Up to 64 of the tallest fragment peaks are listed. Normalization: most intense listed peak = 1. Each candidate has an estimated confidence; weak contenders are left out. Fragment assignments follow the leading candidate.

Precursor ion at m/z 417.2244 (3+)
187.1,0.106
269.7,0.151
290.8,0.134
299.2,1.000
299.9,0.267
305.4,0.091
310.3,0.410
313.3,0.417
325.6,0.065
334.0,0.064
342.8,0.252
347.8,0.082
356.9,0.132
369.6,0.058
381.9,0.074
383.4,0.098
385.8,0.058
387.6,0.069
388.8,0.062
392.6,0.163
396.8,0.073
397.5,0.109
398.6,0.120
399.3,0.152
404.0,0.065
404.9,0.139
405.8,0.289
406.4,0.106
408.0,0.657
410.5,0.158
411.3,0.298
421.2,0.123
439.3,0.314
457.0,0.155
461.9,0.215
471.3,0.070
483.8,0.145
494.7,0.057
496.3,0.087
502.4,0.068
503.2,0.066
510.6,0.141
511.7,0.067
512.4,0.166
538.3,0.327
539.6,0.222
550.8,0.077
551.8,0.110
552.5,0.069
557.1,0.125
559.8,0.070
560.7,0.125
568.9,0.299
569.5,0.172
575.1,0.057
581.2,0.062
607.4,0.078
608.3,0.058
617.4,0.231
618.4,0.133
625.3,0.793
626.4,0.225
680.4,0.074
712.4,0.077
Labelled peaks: y2 (310.3), y3 (439.3), y4 (538.3), y4^2 (269.7), y9^2 (568.9), b6 (712.4), b6^2 (356.9), b7^2 (406.4), y3-H2O (421.2), b7-H2O^2 (397.5), y5^2 or b5^2 (313.3), y5 or b5 (625.3), p-H2O^3 (411.3)
Best hit: LNHFLSVEYK
Posterior probability: 99%
Formula: C59H88N14O16
Precursor error: +0.9 ppm
Neutral mass: 1248.651 Da

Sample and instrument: The study covers Bathymodiolus thermophilus and Bathymodiolus azoricus. Conditions of this sample: material: gill tissue. The proteins underwent trypsin digestion. The fragment scans are low resolution (about ±0.5 m/z).